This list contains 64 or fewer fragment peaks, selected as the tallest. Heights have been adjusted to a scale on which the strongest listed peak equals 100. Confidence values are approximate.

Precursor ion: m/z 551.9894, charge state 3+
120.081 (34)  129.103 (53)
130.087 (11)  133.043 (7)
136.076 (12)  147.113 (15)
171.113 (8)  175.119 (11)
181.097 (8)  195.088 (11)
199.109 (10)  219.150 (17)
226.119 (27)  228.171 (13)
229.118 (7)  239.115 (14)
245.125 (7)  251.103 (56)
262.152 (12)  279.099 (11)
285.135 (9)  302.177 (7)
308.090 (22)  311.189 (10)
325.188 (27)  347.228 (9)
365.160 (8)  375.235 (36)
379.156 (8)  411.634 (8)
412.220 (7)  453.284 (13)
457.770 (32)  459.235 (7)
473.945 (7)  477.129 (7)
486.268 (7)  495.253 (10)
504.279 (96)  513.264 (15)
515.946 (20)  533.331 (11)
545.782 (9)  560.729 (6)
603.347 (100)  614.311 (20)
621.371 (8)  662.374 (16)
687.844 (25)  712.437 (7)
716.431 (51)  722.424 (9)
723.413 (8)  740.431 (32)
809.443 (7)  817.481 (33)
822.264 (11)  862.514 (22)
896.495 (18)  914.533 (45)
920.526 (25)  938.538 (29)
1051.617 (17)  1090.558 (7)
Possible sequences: {"KVPQVSTPTLVEISR": "almost certain, 99%"}
Modifications: none | Formula: C73H128N20O23 | Monoisotopic mass: 1652.9461 Da | Precursor neutral mass: 1652.946 Da
Peak identities: 171.113 int(TP-CO), 175.119 y(1), 181.097 int(TP-H2O), 199.109 int(TP), 226.119 int(PQ), 228.171 b(2), 229.118 int(VE), 245.125 y(2)-NH3, 262.152 y(2), 302.177 y(5)++, 311.189 b(6)-H2O++, 325.188 int(VPQ), 375.235 y(3), 412.220 int(PQVS), 453.284 b(4), 457.770 y(8)++, 486.268 y(4)-H2O, 504.279 y(4), 513.264 int(PQVST), 603.347 y(5), 621.371 b(6)-H2O, 712.437 a(7), 716.431 y(6), 722.424 b(7)-H2O, 740.431 b(7), 817.481 y(7), 914.533 y(8), 920.526 b(9)-H2O, 938.538 b(9), 1051.617 b(10)

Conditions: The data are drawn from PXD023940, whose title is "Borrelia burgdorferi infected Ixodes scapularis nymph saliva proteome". Recorded for this sample: organism: Ixodes scapularis; material: saliva. The proteins underwent trypsin digestion. MS/MS acquired on Q Exactive.